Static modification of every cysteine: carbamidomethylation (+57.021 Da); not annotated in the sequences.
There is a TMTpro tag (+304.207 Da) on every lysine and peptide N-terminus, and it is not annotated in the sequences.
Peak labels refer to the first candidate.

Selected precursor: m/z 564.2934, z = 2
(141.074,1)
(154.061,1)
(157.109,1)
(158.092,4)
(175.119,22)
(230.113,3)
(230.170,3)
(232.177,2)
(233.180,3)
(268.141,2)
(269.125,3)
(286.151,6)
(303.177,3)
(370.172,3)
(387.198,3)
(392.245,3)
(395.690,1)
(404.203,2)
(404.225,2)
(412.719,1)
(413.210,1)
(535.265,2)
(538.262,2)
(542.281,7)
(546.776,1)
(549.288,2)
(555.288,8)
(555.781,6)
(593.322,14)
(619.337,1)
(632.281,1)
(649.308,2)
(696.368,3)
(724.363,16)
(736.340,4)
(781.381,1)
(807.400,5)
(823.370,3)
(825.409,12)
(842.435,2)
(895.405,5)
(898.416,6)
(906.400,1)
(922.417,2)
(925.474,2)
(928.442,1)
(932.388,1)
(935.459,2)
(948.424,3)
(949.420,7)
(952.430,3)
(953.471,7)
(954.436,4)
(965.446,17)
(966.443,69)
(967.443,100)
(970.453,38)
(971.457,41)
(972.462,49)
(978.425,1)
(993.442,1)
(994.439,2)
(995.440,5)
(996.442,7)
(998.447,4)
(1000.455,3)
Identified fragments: {"y1-H2O": 157.109, "y1-NH3": 158.092, "y1": 175.119, "y2-NH3": 286.151, "y2": 303.177, "y3-NH3": 387.198, "b1": 392.245, "y3": 404.225, "y4": 535.265, "p-H2O++": 555.288, "p-NH3++": 555.781, "b3": 593.322, "y5-NH3": 632.281, "y5": 649.308, "a4": 696.368, "b4": 724.363, "y6": 736.340, "b5-H2O": 807.400, "b5": 825.409, "a6": 925.474, "b6-H2O": 935.459, "b6": 953.471}
Likeliest peptide: SSNMTQR (confidence 99%)
Calculated monoisotopic mass: 1126.5725 Da; Mass error: -0.3 ppm; Bond coverage: 6 of 6; From protein: Neurobeachin (Nbea, Q9EPN1); Protein positions: 2272-2278; Residues whose order the peaks leave open: none

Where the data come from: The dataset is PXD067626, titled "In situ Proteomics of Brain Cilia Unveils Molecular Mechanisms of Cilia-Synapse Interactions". Species: Mus musculus. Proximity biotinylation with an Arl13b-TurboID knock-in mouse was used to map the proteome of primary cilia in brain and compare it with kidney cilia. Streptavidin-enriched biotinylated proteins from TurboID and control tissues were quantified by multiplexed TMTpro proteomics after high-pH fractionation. Streptavidin bead enrichment of biotinylated proteins, on-bead trypsin digestion, TMTpro labelling, pooling, high-pH reversed-phase fractionation (6 or 12 fractions); nanoLC on Accucore C18 with FAIMS on Orbitrap Exploris 480 or Ascend, HCD MS2. Sample details: extract: streptavidin-enriched biotinylated proteins; fraction: fraction 5. Protease used: trypsin. Ions fragmented via HCD.